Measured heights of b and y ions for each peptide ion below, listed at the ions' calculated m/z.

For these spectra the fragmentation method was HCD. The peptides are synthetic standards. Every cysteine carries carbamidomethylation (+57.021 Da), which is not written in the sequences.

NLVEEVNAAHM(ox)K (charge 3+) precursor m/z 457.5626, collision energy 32
147.113=39 y1
216.107=2 y3++
228.134=80 b2
251.626=3 y4++
287.144=10 y5++
294.148=58 y2
327.203=30 b3
344.166=22 y6++
393.700=35 y7++
431.207=62 y3
456.245=3 b4
458.221=32 y8++
502.244=55 y4
522.743=46 y9++
539.270=4 b10++
572.277=38 y10++
573.281=62 y5
585.288=6 b5
628.819=3 y11++
687.324=100 y6
786.393=44 y7
915.435=42 y8
1044.478=14 y9

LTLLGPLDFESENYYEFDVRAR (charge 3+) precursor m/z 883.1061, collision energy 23
175.119=1 y1
215.139=7 b2
251.166=1 y4++
328.223=10 b3
382.214=1 y6++
441.307=8 b4
498.329=5 b5
501.326=2 y4
528.267=1 y8++
595.381=1 b6
609.799=1 y9++
666.820=1 y10++
708.465=1 b7
731.341=1 y11++
763.421=1 y6
774.857=2 y12++
823.492=1 b8
839.379=3 y13++
912.913=8 y14++
970.427=7 y15++
1026.969=2 y16++
1075.495=54 y17++
1104.006=100 y18++
1160.548=26 y19++
1217.090=11 y20++
1267.614=2 y21++

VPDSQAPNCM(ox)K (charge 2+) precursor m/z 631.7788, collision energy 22
147.113=5 y1
197.128=8 b2
312.155=9 b3
399.187=6 b4
527.246=11 b5
582.245=100 y10++
598.283=30 b6
665.275=33 y5
736.312=16 y6
951.402=9 y8
1066.429=13 y9

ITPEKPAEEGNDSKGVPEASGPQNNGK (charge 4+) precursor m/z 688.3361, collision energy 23
147.113=1 y1
204.134=1 y2
215.139=31 b2
318.177=1 y3
329.169=7 y6++
357.680=7 y7++
401.196=6 y8++
432.220=1 y4
436.715=2 y9++
498.256=1 b9++
549.762=7 y11++
560.279=1 y5
599.297=1 y12++
626.974=1 b18+++
641.302=1 b12++
650.653=1 b19+++
657.331=9 y6
684.818=1 b13++
698.671=1 b21+++
714.353=6 y7
728.005=1 y22+++
735.371=2 y15++
748.865=1 b14++
770.703=2 y23+++
777.376=1 b15++
792.884=1 y16++
801.385=5 y8
813.718=1 y24+++
826.910=3 b16++
846.069=100 y25+++
849.906=1 y17++
866.462=1 b8
868.744=1 b26+++
872.422=2 y9
878.416=2 y18++
879.751=5 y26+++
939.958=2 b18++
942.938=1 y19++
975.476=2 b19++
995.504=1 b9
1001.465=1 y10
1018.992=1 b20++
1047.503=1 b21++
1091.504=4 y22++
1098.517=4 y11
1155.552=1 y23++
1254.607=1 y13

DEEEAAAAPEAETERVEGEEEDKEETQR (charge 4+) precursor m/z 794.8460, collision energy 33
175.119=5 y1
245.077=33 b2
374.119=18 b3
395.706=6 y6++
404.225=3 y3
453.220=6 y7++
503.162=10 b4
517.741=1 y8++
533.268=5 y4
574.199=6 b5
582.262=4 y9++
645.236=4 b6
662.310=8 y5
675.294=3 y11++
716.273=2 b7
721.993=4 y18+++
790.405=8 y6
797.358=100 y20+++
821.037=26 y21+++
844.716=10 y22+++
867.400=4 y14++
868.395=7 y23+++
892.074=2 y24+++
905.432=3 y7
931.922=2 y15++
982.446=6 y16++
1034.475=3 y8
1046.967=6 y17++
1082.485=13 y18++
1147.007=9 y19++
1163.517=2 y9
1195.533=39 y20++
1231.052=5 y21++
1266.570=5 y22++
1302.089=2 y23++
1349.582=2 y11

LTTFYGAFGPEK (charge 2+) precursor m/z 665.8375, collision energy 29
147.113=4 y1
215.139=30 b2
276.155=1 y2
316.187=4 b3
373.208=16 y3
430.230=31 y4
434.714=4 y8++
463.255=3 b4
508.248=4 y9++
558.772=2 y10++
577.298=23 y5
609.295=2 y11++
626.318=2 b5
648.335=19 y6
705.357=83 y7
754.377=1 b7
868.420=100 y8
1015.488=44 y9
1116.536=61 y10
1217.584=12 y11

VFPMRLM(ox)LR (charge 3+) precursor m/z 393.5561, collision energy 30
175.119=13 y1
247.144=9 b2
288.203=3 y2
352.715=2 y5++
418.236=19 y6++
466.762=100 y7++
540.296=9 y8++
548.323=1 y4

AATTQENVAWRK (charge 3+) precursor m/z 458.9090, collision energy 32
143.081=54 b2
147.113=42 y1
244.129=14 b3
303.214=9 y2
330.203=7 y5++
451.746=10 y7++
489.293=45 y3
515.775=38 y8++
560.330=100 y4
566.299=52 y9++
602.278=26 b6
616.823=41 y10++
652.341=19 y11++
659.399=23 y5
773.442=33 y6
902.484=58 y7
1030.543=21 y8

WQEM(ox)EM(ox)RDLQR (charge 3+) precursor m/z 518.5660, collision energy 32
175.119=20 y1
303.178=3 y2
315.145=8 b2
344.198=4 y5++
416.262=34 y3
417.716=23 y6++
482.237=11 y7++
531.289=10 y4
555.755=13 y8++
620.276=100 y9++
684.306=54 y10++

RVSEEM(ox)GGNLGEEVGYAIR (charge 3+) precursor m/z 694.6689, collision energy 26
175.119=12 y1
288.203=5 y2
359.240=16 y3
374.668=4 b6++
472.251=16 b4
488.711=19 b9++
522.303=19 y4
545.253=84 b10++
553.796=3 y10++
573.764=13 b11++
579.325=100 y5
601.294=15 b5
638.285=24 b12++
678.393=44 y6
702.807=35 b13++
748.329=16 b6
752.341=5 b14++
805.351=5 b7
807.436=47 y7
862.372=11 b8
862.383=11 b16++
936.479=22 y8
976.415=54 b9
993.500=87 y9
1089.499=23 b10
1106.584=10 y10
1275.563=6 b12
1404.606=4 b13

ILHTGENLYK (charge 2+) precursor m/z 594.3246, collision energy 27
147.113=7 y1
227.175=5 b2
310.176=6 y2
364.234=16 b3
423.260=1 y3
439.740=1 b8++
465.282=5 b4
481.241=100 y8++
537.303=3 y4
537.783=21 y9++
651.346=1 b6
723.367=14 y6
765.389=5 b7
824.415=32 y7
878.473=9 b8
961.474=22 y8
1041.536=5 b9
1074.558=3 y9

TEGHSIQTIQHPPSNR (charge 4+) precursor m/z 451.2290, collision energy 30
175.119=9 y1
231.098=5 b2
237.127=4 y4++
285.653=40 y5++
354.183=13 y6++
418.212=4 y7++
425.178=8 b4
473.247=30 y4
474.754=6 y8++
512.210=11 b5
524.606=19 y14+++
525.278=35 y9++
567.620=14 y15+++
570.299=100 y5
589.307=14 y10++
689.365=20 y12++
707.358=19 y6

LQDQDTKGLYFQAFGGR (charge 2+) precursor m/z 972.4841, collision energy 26
175.119=3 y1
232.140=2 y2
242.150=20 b2
289.162=20 y3
357.177=12 b3
436.230=17 y4
485.235=9 b4
507.267=20 y5
600.262=39 b5
622.333=6 y11++
635.326=18 y6
672.857=9 y12++
701.310=14 b6
730.370=2 y13++
782.394=32 y7
794.399=48 y14++
829.405=17 b7
851.913=64 y15++
886.427=9 b8
915.942=17 y16++
945.458=50 y8
999.511=24 b9
1058.542=16 y9
1115.563=100 y10
1162.574=11 b10
1243.658=19 y11
1309.642=3 b11
1344.706=33 y12
1437.701=6 b12
1459.733=13 y13
1655.806=2 b14
1702.818=3 y15